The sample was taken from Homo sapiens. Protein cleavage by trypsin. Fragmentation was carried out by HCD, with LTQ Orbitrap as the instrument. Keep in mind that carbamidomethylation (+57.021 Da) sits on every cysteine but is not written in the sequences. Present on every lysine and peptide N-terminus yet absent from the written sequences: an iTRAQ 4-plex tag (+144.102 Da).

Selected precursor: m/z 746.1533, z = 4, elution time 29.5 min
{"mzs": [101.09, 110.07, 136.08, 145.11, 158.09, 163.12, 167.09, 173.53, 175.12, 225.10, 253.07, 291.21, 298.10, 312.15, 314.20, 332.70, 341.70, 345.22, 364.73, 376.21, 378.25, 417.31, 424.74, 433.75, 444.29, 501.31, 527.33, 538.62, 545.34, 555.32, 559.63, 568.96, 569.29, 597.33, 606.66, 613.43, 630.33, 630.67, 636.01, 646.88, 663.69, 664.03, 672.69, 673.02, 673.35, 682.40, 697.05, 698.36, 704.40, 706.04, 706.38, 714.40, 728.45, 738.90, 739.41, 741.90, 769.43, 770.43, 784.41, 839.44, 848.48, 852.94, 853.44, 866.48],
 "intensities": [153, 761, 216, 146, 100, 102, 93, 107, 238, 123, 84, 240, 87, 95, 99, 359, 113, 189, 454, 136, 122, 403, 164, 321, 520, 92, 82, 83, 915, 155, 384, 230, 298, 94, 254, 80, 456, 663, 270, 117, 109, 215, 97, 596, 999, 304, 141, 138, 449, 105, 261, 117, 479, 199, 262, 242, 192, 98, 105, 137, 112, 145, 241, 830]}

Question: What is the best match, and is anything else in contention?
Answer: KPVDEYKDCHLAQVPSHTVVAR
Estimated probability: 0.99

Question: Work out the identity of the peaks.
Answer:
673.35,b13(3+) M+1
545.34,y5
866.48,y8
110.07,H immonium
630.67,b12(3+) M+1
673.02,b13(3+)
444.29,y4
728.45,b4
630.33,b12(3+)
364.73,b4(2+)
704.40,b8(2+)
417.31,b1
332.70,y6-H2O(2+)
433.75,y8(2+)
682.40,y6
569.29,b10(3+) M+1
706.38,b14(3+) M+1
606.66,b11(3+)
741.90,parent-NH3(4+)
853.44,b10(2+) M+1
175.12,y1
568.96,b10(3+)
136.08,Y immonium
769.43,y7
345.22,y3
424.74,y8-H2O(2+)
145.11,whole tag
852.94,b10(2+)
376.21,y7-H2O(2+)
225.10,SH internal
646.88,b7(2+)
341.70,y6(2+)
848.48,y8-H2O
784.41,b9(2+)
706.04,b14(3+)
158.09,y1-NH3
312.15,PVD internal
298.10,CH internal
527.33,y5-H2O
613.43,b3